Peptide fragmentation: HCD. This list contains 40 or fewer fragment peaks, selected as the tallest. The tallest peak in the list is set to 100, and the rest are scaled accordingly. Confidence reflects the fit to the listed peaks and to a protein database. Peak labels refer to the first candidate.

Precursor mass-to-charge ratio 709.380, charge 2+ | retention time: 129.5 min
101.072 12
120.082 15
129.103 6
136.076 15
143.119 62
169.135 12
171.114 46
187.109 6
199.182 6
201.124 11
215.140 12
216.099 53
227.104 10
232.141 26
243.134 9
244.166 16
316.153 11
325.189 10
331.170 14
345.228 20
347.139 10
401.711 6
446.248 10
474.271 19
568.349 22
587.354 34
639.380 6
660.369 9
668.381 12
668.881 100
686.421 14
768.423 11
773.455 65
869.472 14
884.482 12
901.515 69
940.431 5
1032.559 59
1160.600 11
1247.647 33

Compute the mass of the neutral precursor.
1416.745 Da = 2 × (m/z − 1.00728).

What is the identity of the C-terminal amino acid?
Arginine (R).

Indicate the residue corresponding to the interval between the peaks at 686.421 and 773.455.
The spacing of 87.034 matches serine (S), whose residue mass is 87.032.

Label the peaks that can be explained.
imm Q 101.072 | a2+ 143.119 | b2+ 171.114 | int(VS) 187.109 | int(IE-CO) 215.140 | int(SQ) 216.099 | y2+ 232.141 | int(IE) 243.134 | y3+ 345.228 | int(SQM) 347.139 | y4+ 474.271 | y5+ 587.354 | y6+ 686.421 | y7+ 773.455 | y8-NH3+ 884.482 | y8+ 901.515 | y9+ 1032.559 | y10+ 1160.600 | y11+ 1247.647

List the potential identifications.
{"AVSQMQSVIELGR": "almost certain"}

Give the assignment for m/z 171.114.
m/z 171.114 represents b2+, namely the first 2 residues (AV), charge 1+.

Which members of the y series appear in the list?
y2, y3, y4, y5, y6, y7, y8, y9, y10 and y11.

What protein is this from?
Isoleucine--tRNA ligase, cytoplasmic (IARS1, P41252), residues 821 to 833.

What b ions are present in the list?
b2.